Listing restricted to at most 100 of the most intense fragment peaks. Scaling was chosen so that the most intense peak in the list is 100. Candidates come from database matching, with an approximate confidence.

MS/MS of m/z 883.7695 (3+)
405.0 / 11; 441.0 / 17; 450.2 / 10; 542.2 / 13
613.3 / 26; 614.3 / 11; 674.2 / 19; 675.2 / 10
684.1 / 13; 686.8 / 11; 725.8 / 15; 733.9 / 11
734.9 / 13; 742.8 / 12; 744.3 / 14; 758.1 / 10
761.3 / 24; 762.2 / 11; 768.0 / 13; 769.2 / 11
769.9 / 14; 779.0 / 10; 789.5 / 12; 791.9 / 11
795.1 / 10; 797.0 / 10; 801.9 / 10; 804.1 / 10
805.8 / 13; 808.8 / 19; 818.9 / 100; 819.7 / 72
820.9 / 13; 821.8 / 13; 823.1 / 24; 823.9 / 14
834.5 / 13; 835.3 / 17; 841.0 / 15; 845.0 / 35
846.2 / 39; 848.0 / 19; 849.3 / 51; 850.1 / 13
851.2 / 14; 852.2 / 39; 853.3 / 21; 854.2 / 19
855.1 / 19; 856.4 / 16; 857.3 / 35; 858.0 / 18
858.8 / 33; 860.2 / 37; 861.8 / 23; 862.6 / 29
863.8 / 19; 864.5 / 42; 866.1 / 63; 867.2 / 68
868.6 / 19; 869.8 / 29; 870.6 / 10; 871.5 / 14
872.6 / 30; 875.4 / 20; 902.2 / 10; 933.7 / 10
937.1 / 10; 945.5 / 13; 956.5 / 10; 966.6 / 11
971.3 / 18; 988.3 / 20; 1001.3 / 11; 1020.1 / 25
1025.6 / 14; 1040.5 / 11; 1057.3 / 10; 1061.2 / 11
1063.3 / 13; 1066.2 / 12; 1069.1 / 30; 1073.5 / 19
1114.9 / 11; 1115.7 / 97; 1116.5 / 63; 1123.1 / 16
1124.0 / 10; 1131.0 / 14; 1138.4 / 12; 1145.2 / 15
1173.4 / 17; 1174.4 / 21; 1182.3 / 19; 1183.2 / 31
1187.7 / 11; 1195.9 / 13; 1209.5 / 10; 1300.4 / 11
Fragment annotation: -
Leading candidate: none found

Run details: The sample was digested using trypsin. Fragment ions were generated by CID. The fragment scans are low resolution (about ±0.5 m/z).